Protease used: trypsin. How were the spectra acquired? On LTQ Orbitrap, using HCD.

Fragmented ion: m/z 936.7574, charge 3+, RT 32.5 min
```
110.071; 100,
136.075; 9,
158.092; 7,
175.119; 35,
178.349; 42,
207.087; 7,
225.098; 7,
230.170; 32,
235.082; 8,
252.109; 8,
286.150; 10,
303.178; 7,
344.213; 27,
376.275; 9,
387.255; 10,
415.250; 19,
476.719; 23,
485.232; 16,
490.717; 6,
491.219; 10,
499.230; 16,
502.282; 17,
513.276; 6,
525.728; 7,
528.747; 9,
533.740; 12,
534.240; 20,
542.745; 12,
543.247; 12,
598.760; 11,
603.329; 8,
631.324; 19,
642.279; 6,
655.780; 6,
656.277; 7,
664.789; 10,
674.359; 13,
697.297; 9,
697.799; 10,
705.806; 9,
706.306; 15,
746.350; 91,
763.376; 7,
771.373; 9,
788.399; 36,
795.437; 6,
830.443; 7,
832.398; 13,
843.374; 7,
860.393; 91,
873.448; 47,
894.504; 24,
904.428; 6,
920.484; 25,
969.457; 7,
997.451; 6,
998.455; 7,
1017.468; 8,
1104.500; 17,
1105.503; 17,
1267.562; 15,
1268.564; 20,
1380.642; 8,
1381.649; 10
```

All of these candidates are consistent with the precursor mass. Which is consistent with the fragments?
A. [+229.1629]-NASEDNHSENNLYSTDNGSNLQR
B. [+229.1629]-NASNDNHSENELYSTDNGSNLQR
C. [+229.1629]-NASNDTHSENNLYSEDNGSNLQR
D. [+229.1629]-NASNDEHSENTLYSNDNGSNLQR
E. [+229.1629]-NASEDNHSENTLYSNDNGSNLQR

It is E, [+229.1629]-NASEDNHSENTLYSNDNGSNLQR. How many b and y ions does each candidate match? 13 for A, 7 for B, 11 for C, 15 for D and 17 for E.

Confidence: 99%
Ions assigned: 110.07 -> imm H | 136.08 -> imm Y | 158.09 -> y1-NH3 | 175.12 -> y1 | 207.09 -> internal-HS-H2O | 225.10 -> internal-HS | 230.17 -> cleaved tag | 252.11 -> internal-NH | 286.15 -> y2-NH3 | 303.18 -> y2 | 344.21 -> b1 | 387.26 -> a2 | 415.25 -> b2 | 490.72 -> b7-NH3++ | 499.23 -> b7++ | 502.28 -> b3 | 513.28 -> y4-NH3 | 533.74 -> b8-H2O++ | 542.75 -> b8++ | 543.25 -> b8++ M+1 | 603.33 -> a4 | 631.32 -> b4 | 655.78 -> b10-NH3++ | 656.28 -> b10-NH3++ M+1 | 674.36 -> y6 | 705.81 -> b11-H2O++ | 706.31 -> b11-H2O++ M+1 | 746.35 -> b5 | 771.37 -> y7-NH3 | 788.40 -> y7 | 832.40 -> a6 | 843.37 -> b6-NH3 | 860.39 -> b6 | 969.46 -> a7 | 997.45 -> b7 | 998.46 -> b7 M+1 | 1017.47 -> y9 | 1104.50 -> y10 | 1105.50 -> y10 M+1 | 1267.56 -> y11 | 1268.56 -> y11 M+1 | 1380.64 -> y12 | 1381.65 -> y12 M+1